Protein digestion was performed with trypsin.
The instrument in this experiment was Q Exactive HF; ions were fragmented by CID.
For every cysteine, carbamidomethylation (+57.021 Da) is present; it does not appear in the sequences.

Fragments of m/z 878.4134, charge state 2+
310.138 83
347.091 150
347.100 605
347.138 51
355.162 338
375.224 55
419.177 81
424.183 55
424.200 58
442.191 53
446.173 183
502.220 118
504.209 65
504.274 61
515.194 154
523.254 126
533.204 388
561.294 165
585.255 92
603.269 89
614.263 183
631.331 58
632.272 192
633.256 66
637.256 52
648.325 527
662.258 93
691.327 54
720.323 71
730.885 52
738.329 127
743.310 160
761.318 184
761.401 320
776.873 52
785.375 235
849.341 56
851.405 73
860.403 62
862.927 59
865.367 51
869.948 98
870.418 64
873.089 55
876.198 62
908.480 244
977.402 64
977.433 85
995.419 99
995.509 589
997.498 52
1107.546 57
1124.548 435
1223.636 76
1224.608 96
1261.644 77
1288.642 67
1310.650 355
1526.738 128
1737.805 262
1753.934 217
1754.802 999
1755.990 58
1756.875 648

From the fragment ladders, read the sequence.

Precursor: m/z 878.4134; charge: 2+; neutral mass: 1754.812 Da.

For the y series, read from the C-terminus and start from water plus a proton (19.018):
y(n) 375.224: +356.206 = a gap, not read here
y(n) 504.274: +129.050 = E
y(n) 561.294: +57.020 = G
y(n) 648.325: +87.031 = S
y(n) 761.401: +113.076 = L/I
y(n) 908.480: +147.079 = F
y(n) 995.509: +87.029 = S
y(n) 1124.548: +129.039 = E
y(n) 1223.636: +99.088 = V
y(n) 1310.650: +87.014 = S
Last y ion to MH+: 445.17 = a gap, not read here

The b ions, taken from the N-terminus, build up from a proton (1.007):
b(n) 347.100: +346.093 = tentatively C(+57.02) + W, order unknown
b(n) 446.173: +99.073 = V
b(n) 533.204: +87.031 = S
b(n) 632.272: +99.068 = V
b(n) 761.318: +129.046 = E
b(n) 995.419: +234.101 = tentatively A + Y, or F + S, or H + P, order unknown

These steps get as far as <346.093>VSVESFLSGE<356.206>, leaving the gaps open. Read L as L or I.

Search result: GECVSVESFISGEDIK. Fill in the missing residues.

The gap of 346.093 is GEC(cam), calculated 346.095.
The gap of 356.206 is DIK, calculated 356.206.
Whole peptide: calculated 1754.803 Da, measured 1754.812.

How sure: 0.99
Fragment matches: 347.100 is b3+, 347.138 is CVS internal, 375.224 is y3+, 446.173 is b4+, 504.274 is y4+, 515.194 is b5-H2O+, 533.204 is b5+, 561.294 is y5+, 614.263 is b6-H2O+, 632.272 is b6+, 648.325 is y6+, 743.310 is b7-H2O+, 761.318 is b7+, 761.401 is y7+, 776.873 is y14-NH3++, 785.375 is y14++, 908.480 is y8+, 977.402 is b9-H2O+, 995.419 is b9+, 995.509 is y9+, 1124.548 is y10+, 1223.636 is y11+, 1310.650 is y12+